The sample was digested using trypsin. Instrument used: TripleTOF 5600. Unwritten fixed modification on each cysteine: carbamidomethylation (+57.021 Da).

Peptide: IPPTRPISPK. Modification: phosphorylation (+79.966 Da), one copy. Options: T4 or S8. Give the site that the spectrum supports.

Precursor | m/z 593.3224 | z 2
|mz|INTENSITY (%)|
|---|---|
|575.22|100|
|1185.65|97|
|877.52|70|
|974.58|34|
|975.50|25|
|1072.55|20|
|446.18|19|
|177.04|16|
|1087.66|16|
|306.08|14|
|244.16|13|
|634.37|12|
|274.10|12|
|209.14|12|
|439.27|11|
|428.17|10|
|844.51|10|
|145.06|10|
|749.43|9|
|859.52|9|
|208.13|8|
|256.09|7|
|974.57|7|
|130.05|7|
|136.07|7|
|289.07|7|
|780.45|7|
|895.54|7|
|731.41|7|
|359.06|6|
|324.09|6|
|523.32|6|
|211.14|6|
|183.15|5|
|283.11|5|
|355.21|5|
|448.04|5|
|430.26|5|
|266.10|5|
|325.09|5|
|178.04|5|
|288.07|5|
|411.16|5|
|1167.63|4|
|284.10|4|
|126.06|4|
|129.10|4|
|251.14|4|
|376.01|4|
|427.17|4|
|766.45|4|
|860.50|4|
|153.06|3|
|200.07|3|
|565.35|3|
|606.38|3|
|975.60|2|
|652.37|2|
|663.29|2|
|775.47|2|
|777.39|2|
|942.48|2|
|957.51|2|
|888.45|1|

The modification is on S8: IPPTRPIS(+79.97)PK. S8, not T4, is consistent with y3 at 411.16, b5 at 565.35 and y6 at 777.39.

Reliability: 98%
Interpreted peaks: 877.52: y8-H3PO4, 974.58: y9-H3PO4, 975.50: y8, 1072.55: y9, 244.16: y2, 439.27: y8-H3PO4^2, 844.51: b8-H3PO4, 523.32: y5-H3PO4, 211.14: b2, 183.15: a2, 355.21: int. PTR, 411.16: y3, 129.10: y1-H2O, 565.35: b5, 777.39: y6, 942.48: b8